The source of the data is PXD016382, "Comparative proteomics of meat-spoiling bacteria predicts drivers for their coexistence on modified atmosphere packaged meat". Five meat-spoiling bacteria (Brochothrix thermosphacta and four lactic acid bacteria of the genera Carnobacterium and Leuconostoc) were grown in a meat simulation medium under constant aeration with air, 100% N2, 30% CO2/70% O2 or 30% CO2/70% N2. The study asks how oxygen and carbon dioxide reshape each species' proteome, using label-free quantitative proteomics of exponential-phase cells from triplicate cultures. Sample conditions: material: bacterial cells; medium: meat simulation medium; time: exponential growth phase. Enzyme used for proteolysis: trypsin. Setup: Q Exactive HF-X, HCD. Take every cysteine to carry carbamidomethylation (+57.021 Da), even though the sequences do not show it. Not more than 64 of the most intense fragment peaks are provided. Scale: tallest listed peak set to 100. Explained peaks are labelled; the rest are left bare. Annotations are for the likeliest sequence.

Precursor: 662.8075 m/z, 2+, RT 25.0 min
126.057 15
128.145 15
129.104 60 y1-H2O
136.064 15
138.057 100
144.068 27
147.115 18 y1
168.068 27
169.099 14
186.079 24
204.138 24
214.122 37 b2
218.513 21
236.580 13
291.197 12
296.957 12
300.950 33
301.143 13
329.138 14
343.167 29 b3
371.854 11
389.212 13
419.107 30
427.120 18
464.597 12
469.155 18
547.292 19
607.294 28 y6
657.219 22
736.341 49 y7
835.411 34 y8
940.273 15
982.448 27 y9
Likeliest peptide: VNEM(ox)VEAM(ox)AGNK
Est. probability: 99%
Mods: oxidation on M4 and oxidation on M8; Precursor error: +15.5 ppm; Explained intensity: 34%